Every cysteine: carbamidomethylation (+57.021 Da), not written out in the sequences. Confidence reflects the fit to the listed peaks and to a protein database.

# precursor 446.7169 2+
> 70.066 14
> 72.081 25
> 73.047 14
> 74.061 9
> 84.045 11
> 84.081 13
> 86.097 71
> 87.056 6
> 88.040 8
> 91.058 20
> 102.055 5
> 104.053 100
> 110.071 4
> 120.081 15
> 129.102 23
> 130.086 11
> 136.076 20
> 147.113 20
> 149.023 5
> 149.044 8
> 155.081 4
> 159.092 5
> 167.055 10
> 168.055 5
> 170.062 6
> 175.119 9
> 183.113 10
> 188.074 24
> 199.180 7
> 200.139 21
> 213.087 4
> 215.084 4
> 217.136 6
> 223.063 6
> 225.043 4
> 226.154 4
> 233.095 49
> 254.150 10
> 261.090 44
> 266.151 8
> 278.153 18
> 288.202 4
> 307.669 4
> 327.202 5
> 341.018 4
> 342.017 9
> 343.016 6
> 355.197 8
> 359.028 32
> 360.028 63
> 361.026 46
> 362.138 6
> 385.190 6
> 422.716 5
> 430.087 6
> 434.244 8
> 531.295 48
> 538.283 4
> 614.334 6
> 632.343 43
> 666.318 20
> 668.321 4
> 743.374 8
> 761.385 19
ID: METPGVMK
ID confidence: 99%
Calculated monoisotopic mass: 891.4194 Da; Bond coverage: 6 of 7; Measured neutral mass: 891.419 Da; Order not shown by the fragments: G5-V6
Peak assignments:
> 70.066 14 (immonium P)
> 72.081 25 (immonium V)
> 73.047 14 (n/a)
> 74.061 9 (immonium T)
> 84.045 11 (immonium E-H2O)
> 84.081 13 (immonium K-NH3)
> 86.097 71 (n/a)
> 87.056 6 (n/a)
> 88.040 8 (n/a)
> 91.058 20 (n/a)
> 102.055 5 (immonium E)
> 104.053 100 (immonium M)
> 110.071 4 (n/a)
> 120.081 15 (n/a)
> 129.102 23 (y1-H2O+)
> 130.086 11 (y1-NH3+)
> 136.076 20 (n/a)
> 147.113 20 (y1+)
> 149.023 5 (n/a)
> 149.044 8 (n/a)
> 155.081 4 (int(PG))
> 159.092 5 (n/a)
> 167.055 10 (n/a)
> 168.055 5 (n/a)
> 170.062 6 (n/a)
> 175.119 9 (n/a)
> 183.113 10 (n/a)
> 188.074 24 (n/a)
> 199.180 7 (n/a)
> 200.139 21 (n/a)
> 213.087 4 (n/a)
> 215.084 4 (n/a)
> 217.136 6 (n/a)
> 223.063 6 (n/a)
> 225.043 4 (n/a)
> 226.154 4 (n/a)
> 233.095 49 (a2+)
> 254.150 10 (int(PGV))
> 261.090 44 (b2+)
> 266.151 8 (y5++)
> 278.153 18 (y2+)
> 288.202 4 (n/a)
> 307.669 4 (y6-H2O++)
> 327.202 5 (n/a)
> 341.018 4 (n/a)
> 342.017 9 (n/a)
> 343.016 6 (n/a)
> 355.197 8 (int(TPGV))
> 359.028 32 (n/a)
> 360.028 63 (n/a)
> 361.026 46 (n/a)
> 362.138 6 (b3+)
> 385.190 6 (int(PGVM))
> 422.716 5 (n/a)
> 430.087 6 (n/a)
> 434.244 8 (y4+)
> 531.295 48 (y5+)
> 538.283 4 (n/a)
> 614.334 6 (y6-H2O+)
> 632.343 43 (y6+)
> 666.318 20 (n/a)
> 668.321 4 (n/a)
> 743.374 8 (y7-H2O+)
> 761.385 19 (y7+)

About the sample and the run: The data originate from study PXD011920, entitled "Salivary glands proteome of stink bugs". Cleavage enzyme: trypsin. Instrument for these spectra: Q Exactive Plus.